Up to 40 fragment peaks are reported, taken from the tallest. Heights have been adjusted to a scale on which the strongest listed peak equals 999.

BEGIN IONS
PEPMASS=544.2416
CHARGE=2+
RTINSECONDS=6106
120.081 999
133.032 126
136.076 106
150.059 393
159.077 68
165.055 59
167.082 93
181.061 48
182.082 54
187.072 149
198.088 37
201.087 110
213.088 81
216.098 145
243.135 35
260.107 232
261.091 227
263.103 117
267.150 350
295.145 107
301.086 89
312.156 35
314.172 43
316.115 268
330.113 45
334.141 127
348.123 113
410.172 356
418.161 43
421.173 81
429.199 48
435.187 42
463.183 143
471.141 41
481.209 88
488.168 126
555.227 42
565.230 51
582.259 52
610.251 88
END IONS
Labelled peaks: 150.059 (y1 +M); 295.145 (b2 +FF); 410.172 (b3 +D); 481.209 (b4 +A); 610.251 (b5 +E); 260.107 (y2-H2O); 261.091 (y2-NH3); 348.123 (y3-NH3); 267.150 (a2); 582.259 (a5); 159.077 (internal-DA-CO); 187.072 (internal-DA); 198.088 (internal-SQ-H2O); 201.087 (internal-AE); 216.098 (internal-SQ); 243.135 (internal-EL); 263.103 (internal-FD); 314.172 (internal-AEL); 316.115 (internal-DAE); 334.141 (internal-FDA); 429.199 (internal-DAEL); 463.183 (internal-FDAE); 120.081 (immonium F)
Sequences that fit:
#1 FFDAELSQM 99%
Modifications: none | Formula: C49H70N10O16S | Theoretical neutral mass: 1086.4692 Da | Precursor mass error: -0.5 ppm | Share of listed intensity explained: 79% | Backbone bonds with an ion: 5 of 8 | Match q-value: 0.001 | Source protein: Keratin, type II cytoskeletal 5 (KRT5, P13647) | Organism: Homo sapiens | Observed mass: 1086.469 Da

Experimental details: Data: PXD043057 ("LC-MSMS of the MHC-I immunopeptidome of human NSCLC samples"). The sample comes from Homo sapiens. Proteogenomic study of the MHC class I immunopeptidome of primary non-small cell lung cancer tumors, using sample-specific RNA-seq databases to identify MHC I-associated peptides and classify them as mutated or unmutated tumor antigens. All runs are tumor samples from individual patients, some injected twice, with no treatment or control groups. The peptides were analyzed without enzymatic digestion. The mass spectrometer used for acquisition was orbitrap.